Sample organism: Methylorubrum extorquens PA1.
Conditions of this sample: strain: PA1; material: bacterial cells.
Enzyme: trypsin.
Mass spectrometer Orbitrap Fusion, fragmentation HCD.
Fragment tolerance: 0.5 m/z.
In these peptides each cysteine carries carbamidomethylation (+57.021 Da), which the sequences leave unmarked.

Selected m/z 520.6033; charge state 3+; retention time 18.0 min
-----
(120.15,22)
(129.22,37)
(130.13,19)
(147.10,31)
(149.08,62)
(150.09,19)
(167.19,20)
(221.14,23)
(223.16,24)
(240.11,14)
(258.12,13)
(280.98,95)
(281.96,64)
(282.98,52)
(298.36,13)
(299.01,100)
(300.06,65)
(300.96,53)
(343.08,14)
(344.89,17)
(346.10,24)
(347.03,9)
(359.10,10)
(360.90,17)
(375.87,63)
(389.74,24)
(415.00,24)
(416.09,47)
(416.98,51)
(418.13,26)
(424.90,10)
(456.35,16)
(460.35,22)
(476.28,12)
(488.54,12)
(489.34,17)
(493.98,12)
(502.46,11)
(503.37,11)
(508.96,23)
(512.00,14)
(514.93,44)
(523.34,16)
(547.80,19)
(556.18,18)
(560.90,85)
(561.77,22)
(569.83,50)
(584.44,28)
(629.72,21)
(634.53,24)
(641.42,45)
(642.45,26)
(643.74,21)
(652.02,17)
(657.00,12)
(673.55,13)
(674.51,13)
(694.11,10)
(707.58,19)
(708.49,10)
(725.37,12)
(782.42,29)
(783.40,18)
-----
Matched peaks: 120.15 -> Imm-F, 129.22 -> a1 or y1-H2O, 147.10 -> y1, 389.74 -> b7²⁺, 456.35 -> b4, 460.35 -> y8²⁺, 514.93 -> p-H2O³⁺, 523.34 -> y4, 569.83 -> b11²⁺, 584.44 -> b5, 641.42 -> b6, 707.58 -> b13²⁺, 725.37 -> y6, 782.42 -> y7, 783.40 -> y7+i
Interpretation: RVSLQGHGSDTFQK
Estimated confidence: 99%
Modified residues: none; Calculated mass: 1558.7852 Da; Explained intensity: 23%; Bonds covered: 8 of 13; From protein: Multifunctional fusion protein (thiG, A0A2N9AY95); Species: Methylorubrum extorquens; Stretches of unproven order: R1-L4, S9-D10, F12-Q13